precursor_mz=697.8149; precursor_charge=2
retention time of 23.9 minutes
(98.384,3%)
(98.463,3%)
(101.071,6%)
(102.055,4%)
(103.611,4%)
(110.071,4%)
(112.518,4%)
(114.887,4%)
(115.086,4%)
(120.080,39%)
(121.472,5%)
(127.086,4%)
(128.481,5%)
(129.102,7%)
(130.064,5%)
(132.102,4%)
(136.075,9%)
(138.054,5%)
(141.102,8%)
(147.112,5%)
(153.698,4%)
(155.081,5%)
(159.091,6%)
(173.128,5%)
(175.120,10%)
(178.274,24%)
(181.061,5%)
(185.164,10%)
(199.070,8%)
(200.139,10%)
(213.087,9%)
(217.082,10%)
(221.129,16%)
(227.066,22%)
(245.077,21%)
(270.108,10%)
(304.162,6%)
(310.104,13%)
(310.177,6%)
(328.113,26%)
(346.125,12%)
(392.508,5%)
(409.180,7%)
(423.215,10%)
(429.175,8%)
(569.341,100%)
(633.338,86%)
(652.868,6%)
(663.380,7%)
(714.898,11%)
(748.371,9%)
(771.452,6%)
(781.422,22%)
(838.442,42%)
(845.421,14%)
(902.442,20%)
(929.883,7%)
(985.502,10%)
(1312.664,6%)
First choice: EDTFGPDPTM[Oxidation]IR
Confidence in the match: probable, 95%
Modified residues: oxidation on M10
Calculated monoisotopic mass: 1393.6184 Da
Error: -2.2 ppm
Explained intensity: 61%
Cleavages seen: 7 of 11
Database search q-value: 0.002
Species: Homo sapiens
Observed mass: 1393.615 Da
Order taken from the database: E1-D2, P8-I11
Ion assignments:
a_1: 102.055
imm(F): 120.080
y_1: 175.120
a_2: 217.082
b_2-H2O: 227.066
b_2: 245.077
internal-GPD: 270.108
b_3-H2O: 328.113
b_3: 346.125
y_7++: 423.215
y_5-CH4SO: 569.341
y_5: 633.338
y_6: 748.371
y_7-CH4SO: 781.422
y_8-CH4SO: 838.442
y_7: 845.421
y_8: 902.442

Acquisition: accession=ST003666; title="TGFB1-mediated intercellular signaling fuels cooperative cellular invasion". The sample derives from Homo sapiens. Experimental condition: material: conditioned medium; strain: follower subpopulation. Digested with trypsin. The peptide ions were fragmented by HCD; the mass spectrometer was Thermo Orbitrap Fusion Lumos Tribrid.